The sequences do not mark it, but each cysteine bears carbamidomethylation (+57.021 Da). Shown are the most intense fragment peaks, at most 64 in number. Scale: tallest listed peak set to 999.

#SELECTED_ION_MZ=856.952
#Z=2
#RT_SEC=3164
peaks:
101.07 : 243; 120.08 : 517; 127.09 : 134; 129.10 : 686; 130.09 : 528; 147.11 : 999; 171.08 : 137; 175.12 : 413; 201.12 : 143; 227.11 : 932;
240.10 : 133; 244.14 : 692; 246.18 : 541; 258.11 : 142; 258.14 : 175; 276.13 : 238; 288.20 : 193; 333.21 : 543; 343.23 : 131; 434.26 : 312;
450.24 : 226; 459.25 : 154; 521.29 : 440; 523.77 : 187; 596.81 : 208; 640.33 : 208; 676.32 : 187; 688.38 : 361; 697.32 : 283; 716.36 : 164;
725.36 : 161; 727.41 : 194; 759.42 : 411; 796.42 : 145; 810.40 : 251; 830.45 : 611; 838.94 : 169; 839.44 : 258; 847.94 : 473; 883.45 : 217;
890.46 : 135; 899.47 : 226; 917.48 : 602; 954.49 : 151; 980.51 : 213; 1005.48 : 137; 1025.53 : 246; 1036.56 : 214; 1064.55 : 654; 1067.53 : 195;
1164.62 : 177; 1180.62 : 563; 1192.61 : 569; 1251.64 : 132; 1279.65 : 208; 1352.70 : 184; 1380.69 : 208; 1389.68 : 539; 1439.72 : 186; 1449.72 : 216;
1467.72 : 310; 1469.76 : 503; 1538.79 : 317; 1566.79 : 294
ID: SRPFTVAASFQSTSVK - 0.99
Modifications: none | Theoretical neutral mass: 1711.8893 Da | Matched intensity: 77% | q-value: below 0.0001 | From protein: LIM domain and actin-binding protein 1 (LIMA1, Q9UHB6) | Position in protein: 588-603 | Neutral mass: 1711.889 Da
Peak assignments: immonium Q (101.07); immonium F (120.08); y1-H2O+ (129.10); y1-NH3+ (130.09); y1+ (147.11); TV internal (201.12); b2-NH3+ (227.11); b2+ (244.14); y2+ (246.18); FQ internal (276.13); y3+ (333.21); y4+ (434.26); b9-H2O++ (450.24); b9++ (459.25); y5+ (521.29); b10-H2O++ (523.77); b11++ (596.81); b12++ (640.33); b6+ (688.38); b14-H2O++ (725.36); b7+ (759.42); y7+ (796.42); b8+ (830.45); prec-H2O++ (847.94); y8+ (883.45); b9-H2O+ (899.47); b9+ (917.48); y9+ (954.49); y10+ (1025.53); a10+ (1036.56); b10+ (1064.55); a11+ (1164.62); b11+ (1192.61); a12+ (1251.64); b12+ (1279.65); a13+ (1352.70); b13+ (1380.69); a14+ (1439.72); b14-H2O+ (1449.72); b14+ (1467.72); y14+ (1469.76); a15+ (1538.79); b15+ (1566.79)

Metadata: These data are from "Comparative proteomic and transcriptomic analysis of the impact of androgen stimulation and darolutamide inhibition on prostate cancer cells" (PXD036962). Biological source: Homo sapiens. Sample conditions: strain: VCaP; material: prostate cancer cell line. Proteolysis was carried out with trypsin. Fragmentation by HCD; spectra measured on Q Exactive Plus.